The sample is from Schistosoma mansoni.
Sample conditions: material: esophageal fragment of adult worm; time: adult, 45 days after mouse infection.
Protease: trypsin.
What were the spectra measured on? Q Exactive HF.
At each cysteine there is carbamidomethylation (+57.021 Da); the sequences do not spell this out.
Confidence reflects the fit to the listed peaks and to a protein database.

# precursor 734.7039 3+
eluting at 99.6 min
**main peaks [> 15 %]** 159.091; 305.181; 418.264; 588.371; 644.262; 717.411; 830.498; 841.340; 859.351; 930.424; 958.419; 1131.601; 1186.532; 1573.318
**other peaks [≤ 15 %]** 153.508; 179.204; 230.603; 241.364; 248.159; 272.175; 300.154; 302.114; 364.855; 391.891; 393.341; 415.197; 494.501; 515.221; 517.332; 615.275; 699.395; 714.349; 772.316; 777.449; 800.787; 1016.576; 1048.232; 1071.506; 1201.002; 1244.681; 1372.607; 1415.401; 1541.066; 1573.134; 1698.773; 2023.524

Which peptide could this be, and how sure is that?
DRDQEQSVLDWIEAVLGTK (99%)

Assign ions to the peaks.
248.159 is y2+ | 305.181 is y3+ | 418.264 is y4+ | 517.332 is y5+ | 588.371 is y6+ | 717.411 is y7+ | 830.498 is y8+ | 1016.576 is y9+ | 1131.601 is y10+ | 1244.681 is y11+ | 515.221 is b4+ | 644.262 is b5+ | 772.316 is b6+ | 859.351 is b7+ | 958.419 is b8+ | 1071.506 is b9+ | 1186.532 is b10+ | 1372.607 is b11+ | 699.395 is y7-H2O+ | 841.340 is b7-H2O+ | 930.424 is a8+ | 300.154 is internal-EAV | 302.114 is internal-DW | 415.197 is internal-LDW | 159.091 is Imm-W

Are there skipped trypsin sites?
Missed cleavage count: 1; located after R2.

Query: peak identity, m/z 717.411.
m/z 717.411 is assigned as y7+, that is, the last 7 residues (EAVLGTK), charge 1+.

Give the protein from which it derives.
Transgelin (G4M0V2), residues 23 to 41; number of other genes with the same peptide: 1.